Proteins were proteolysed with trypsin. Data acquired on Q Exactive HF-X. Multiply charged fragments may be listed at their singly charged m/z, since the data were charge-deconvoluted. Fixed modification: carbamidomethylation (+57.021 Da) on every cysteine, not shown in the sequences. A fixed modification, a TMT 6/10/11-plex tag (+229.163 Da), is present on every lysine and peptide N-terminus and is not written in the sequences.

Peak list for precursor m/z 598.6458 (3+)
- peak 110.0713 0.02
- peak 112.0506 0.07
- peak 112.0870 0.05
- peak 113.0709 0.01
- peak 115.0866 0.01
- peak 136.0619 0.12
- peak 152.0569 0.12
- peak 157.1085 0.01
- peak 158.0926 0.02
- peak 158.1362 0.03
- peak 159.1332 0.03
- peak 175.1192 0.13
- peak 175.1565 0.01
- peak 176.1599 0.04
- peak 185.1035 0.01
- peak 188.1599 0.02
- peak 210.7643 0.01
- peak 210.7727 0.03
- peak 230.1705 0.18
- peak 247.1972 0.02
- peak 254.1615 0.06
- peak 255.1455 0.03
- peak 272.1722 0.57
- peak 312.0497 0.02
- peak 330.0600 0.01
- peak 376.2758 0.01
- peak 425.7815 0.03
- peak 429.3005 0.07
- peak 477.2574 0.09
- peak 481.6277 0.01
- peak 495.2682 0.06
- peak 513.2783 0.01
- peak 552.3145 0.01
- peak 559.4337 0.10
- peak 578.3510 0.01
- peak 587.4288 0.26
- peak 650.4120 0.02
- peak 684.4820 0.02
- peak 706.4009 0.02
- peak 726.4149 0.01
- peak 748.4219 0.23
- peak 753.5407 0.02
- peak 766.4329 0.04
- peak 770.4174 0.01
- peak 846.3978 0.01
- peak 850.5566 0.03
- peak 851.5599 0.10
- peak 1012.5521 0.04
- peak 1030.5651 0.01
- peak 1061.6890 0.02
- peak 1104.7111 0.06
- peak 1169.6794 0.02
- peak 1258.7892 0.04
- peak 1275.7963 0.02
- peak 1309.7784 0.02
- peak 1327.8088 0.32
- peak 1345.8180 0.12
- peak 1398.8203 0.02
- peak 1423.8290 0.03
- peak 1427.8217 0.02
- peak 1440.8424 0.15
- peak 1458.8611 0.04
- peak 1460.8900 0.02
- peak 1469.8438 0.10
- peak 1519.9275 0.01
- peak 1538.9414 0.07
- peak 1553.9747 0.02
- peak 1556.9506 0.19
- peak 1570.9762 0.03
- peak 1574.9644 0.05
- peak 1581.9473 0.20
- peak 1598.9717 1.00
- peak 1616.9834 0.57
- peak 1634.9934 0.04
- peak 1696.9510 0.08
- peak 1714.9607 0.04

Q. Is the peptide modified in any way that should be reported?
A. Yes. Modification(s): phosphorylation on S4 and phosphorylation on S9.

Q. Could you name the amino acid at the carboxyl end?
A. R, that is, arginine.

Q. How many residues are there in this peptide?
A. 11 residues in total.

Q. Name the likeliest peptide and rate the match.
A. KPPS(ph)PRPGS(ph)PR
ID confidence: 99%
Alternatives: n/a

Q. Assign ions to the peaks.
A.
immonium R-NH3: 112.0870
y(1)-H2O: 157.1085
y(1)-NH3: 158.0926
y(1): 175.1192
whole tag: 230.1705
y(2)-H2O: 254.1615
y(2)-NH3: 255.1455
y(2): 272.1722
b(4)-H3PO4++: 425.7815
y(5)-H3PO4: 495.2682
a(1): 559.4337
b(1): 587.4288
b(2): 684.4820
y(7)-H3PO4: 748.4219
a(3): 753.5407
y(7): 846.3978
b(4)-H3PO4: 850.5566

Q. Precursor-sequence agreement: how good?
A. The mass error is 0.0 ppm, as the calculated m/z is 598.6458.

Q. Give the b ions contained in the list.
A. b1 and b2.

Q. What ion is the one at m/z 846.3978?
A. At m/z 846.3978: y(7), corresponding to the last 7 residues (PRPGSPR), charge 1+.

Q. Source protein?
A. Killer cell lectin-like receptor subfamily G member 2 (KLRG2, A4D1S0), residues 69 to 79.